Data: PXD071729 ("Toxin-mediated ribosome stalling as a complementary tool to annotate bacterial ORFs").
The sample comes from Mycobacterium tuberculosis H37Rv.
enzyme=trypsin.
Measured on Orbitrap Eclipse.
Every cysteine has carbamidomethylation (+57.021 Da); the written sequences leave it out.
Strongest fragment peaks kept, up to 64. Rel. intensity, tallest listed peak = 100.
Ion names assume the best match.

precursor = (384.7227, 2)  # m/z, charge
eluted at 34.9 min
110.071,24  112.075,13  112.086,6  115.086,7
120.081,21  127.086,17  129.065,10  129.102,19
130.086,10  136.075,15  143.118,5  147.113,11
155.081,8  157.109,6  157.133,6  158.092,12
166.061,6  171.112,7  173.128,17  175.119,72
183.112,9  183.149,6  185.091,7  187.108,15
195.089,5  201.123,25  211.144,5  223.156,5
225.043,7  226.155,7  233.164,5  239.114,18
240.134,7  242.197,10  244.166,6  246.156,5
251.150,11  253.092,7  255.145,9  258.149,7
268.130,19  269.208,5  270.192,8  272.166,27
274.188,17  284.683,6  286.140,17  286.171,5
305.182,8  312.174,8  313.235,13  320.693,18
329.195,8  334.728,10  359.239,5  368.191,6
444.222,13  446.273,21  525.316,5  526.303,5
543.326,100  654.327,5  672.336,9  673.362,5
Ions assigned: {"175.12": "y1", "246.16": "y2", "359.24": "y3", "446.27": "y4", "543.33": "y5", "272.17": "y5++", "320.69": "y6++", "129.07": "b2", "157.11": "y1-H2O", "158.09": "y1-NH3", "525.32": "y5-H2O", "526.30": "y5-NH3", "112.09": "immonium R-NH3"}
Peptide: AGPPSIAR
Estimated probability: 99%
Runners-up: n/a
Theoretical neutral mass: 767.4290 Da
Matched intensity: 36%
Cleavages seen: 6 of 7
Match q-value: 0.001
From protein: Bifunctional lipase/adenylate cyclase LipJ (lipJ, O07732)
Taxon: Mycobacterium tuberculosis
Measured neutral mass: 767.431 Da
Order not shown by the fragments: A1-G2